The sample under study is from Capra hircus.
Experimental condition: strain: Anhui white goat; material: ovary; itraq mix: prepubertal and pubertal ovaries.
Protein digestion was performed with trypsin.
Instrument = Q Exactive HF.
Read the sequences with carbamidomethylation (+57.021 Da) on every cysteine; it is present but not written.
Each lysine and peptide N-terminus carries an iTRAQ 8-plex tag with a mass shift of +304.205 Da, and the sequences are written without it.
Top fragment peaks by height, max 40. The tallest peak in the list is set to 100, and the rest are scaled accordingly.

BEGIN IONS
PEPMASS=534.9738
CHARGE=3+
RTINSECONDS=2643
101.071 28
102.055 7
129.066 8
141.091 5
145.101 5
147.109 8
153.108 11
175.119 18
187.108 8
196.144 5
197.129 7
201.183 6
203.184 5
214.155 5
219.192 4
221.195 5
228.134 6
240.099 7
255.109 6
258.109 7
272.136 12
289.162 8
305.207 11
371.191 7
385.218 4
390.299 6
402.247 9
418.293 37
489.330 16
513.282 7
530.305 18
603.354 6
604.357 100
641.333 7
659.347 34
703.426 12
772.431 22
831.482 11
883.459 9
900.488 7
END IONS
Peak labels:
| m/z | ion |
|---|---|
| 175.119 | y1 +R |
| 289.162 | y2 +N |
| 402.247 | y3 +L |
| 530.305 | y4 +Q |
| 659.347 | y5 +E |
| 772.431 | y6 +I |
| 900.488 | y7 +Q |
| 418.293 | b1 +L |
| 489.330 | b2 +A |
| 604.357 | b3 +D |
| 703.426 | b4 +V |
| 831.482 | b5 +Q |
| 272.136 | y2-NH3 |
| 385.218 | y3-NH3 |
| 513.282 | y4-NH3 |
| 641.333 | y5-H2O |
| 883.459 | y7-NH3 |
| 390.299 | a1 |
| 228.134 | int. VQ |
| 240.099 | int. EQ-H2O |
| 258.109 | int. EQ |
| 371.191 | int. QIE |
| 101.071 | imm. Q |
| 102.055 | imm. E |
Plausible peptides:
#1 LADVQIEQLNR, 0.99
Elemental formula: C62[13C]7H119N20[15N]O22
Calculated monoisotopic mass: 1601.9044 Da
Explained intensity: 79%
Bonds covered: 10 of 10
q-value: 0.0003
Source protein: Prefoldin subunit 1 (PFDN1, A0A8C2P9E5)
Position in protein: 33-43
Taxon: Capra hircus
Order not shown by the fragments: none